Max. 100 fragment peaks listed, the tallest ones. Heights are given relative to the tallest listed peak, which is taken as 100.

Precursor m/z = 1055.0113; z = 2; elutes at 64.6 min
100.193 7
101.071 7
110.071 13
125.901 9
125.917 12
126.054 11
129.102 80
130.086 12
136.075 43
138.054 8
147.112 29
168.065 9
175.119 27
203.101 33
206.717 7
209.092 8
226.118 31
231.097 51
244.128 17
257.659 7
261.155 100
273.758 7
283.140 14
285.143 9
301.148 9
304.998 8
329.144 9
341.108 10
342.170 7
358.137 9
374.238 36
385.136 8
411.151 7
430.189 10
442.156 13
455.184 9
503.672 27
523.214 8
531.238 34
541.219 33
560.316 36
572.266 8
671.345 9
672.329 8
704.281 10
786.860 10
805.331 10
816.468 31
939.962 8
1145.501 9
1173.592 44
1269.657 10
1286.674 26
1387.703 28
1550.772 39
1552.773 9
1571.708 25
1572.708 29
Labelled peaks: 101.071 Imm-Q, 129.102 y1-H2O, 130.086 y1-NH3, 136.075 Imm-Y, 147.112 y1, 203.101 a2, 231.097 b2, 244.128 y2-NH3, 261.155 y2, 329.144 int GDGV, 374.238 y3, 385.136 b4-H2O, 442.156 b5-H2O, 541.219 b6-H2O, 560.316 y4, 671.345 y5-NH3, 704.281 b7-H2O, 805.331 b8-H2O, 816.468 y6, 939.962 y16++, 1173.592 y9, 1269.657 y10-NH3, 1286.674 y10, 1550.772 y12
Possible identities:
  TEGDGVYTLNNEKQWINK [99%]
Modifications: none; Chemical formula: C92H141N25O32; Theoretical neutral mass: 2108.0174 Da; Precursor mass error: -4.5 ppm; Backbone bonds with an ion: 9 of 17; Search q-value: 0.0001

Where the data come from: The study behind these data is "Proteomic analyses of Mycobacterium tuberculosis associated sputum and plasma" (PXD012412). Organisms in this study: Mycobacterium tuberculosis and Homo sapiens. Proteomic survey of sputum and blood plasma from people with active tuberculosis, latent tuberculosis and healthy individuals, aiming to find biomarkers that distinguish infection outcomes. Protein cleavage by trypsin. Peptides were fragmented with HCD and the spectra were recorded on Q Exactive.